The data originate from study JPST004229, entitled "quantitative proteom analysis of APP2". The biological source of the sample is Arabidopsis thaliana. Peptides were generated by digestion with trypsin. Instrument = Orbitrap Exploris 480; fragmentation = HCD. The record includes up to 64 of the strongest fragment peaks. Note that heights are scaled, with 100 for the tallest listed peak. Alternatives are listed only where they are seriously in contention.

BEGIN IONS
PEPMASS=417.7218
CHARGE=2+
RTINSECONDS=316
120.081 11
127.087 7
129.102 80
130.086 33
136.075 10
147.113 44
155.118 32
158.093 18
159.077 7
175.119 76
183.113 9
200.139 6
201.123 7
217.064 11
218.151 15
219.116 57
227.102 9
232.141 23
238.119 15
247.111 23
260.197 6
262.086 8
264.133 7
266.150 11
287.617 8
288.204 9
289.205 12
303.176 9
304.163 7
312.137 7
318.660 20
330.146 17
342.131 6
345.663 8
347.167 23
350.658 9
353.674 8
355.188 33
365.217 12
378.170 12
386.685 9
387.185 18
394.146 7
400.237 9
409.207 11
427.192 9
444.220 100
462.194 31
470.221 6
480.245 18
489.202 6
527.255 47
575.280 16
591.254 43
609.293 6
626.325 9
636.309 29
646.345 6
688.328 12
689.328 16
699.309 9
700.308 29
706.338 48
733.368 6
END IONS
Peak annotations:
147.11 → y1 +K
218.15 → y2 +A
365.22 → y3 +F
480.25 → y4 +N[Deamidated]
609.29 → y5 +E
706.34 → y6 +P
353.67 → y6²⁺
470.22 → b4
688.33 → b6 +FA
129.10 → y1-H2O
130.09 → y1-NH3
200.14 → y2-H2O
201.12 → y2-NH3
227.10 → b4-NH3²⁺
409.21 → prec-NH3²⁺
120.08 → imm(F)
First choice: KPEN[Deamidated]FAK 0.99
Modified residues: deamidation on N4
Matched intensity: 27%
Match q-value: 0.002
Stretches of unproven order: none